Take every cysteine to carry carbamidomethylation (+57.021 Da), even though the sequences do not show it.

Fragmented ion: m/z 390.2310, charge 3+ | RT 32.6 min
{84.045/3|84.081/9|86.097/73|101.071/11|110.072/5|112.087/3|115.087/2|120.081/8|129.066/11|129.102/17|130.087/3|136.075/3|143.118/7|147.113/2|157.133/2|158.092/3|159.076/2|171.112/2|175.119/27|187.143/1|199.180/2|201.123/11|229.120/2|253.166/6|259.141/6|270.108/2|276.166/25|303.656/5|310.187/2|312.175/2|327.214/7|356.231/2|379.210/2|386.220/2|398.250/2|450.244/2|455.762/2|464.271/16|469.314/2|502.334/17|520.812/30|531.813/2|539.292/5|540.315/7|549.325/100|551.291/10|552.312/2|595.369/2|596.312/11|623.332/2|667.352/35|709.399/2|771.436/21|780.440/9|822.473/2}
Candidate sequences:
- AGIRPGDLITR (99%)
Modified residues: none
Calculated monoisotopic mass: 1167.6724 Da
Share of listed intensity explained: 79%
Neutral mass: 1167.671 Da
Ions assigned: 86.10 is immonium L/I, 101.07 is a(2), 112.09 is immonium R-NH3, 129.07 is b(2), 143.12 is internal-GI-CO, 158.09 is y(1)-NH3, 171.11 is internal-GI, 175.12 is y(1), 201.12 is internal-DL-CO, 229.12 is internal-DL, 259.14 is y(2)-NH3, 270.11 is internal-PGD, 276.17 is y(2), 327.21 is internal-GIR, 386.22 is y(7)++, 398.25 is b(4), 455.76 is y(8)-NH3++, 464.27 is y(8)++, 502.33 is y(4), 520.81 is y(9)++, 540.32 is y(10)-H2O++, 549.33 is y(10)++, 667.35 is b(7), 771.44 is y(7), 780.44 is b(8)

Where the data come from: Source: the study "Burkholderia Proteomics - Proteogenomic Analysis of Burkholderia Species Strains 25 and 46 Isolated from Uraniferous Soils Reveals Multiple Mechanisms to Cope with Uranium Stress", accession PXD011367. Taxon: Burkholderia sp. H5.7(2011). Sample conditions: strain: SRS-46; genome: SAMN08567954; material: cells; treatment: uranyl nitrate; dose: 1000 µM uranium; time: 1 day; medium: 4 M medium with 0.04% yeast extract. Peptides were generated by digestion with trypsin. Data were collected on Q Exactive.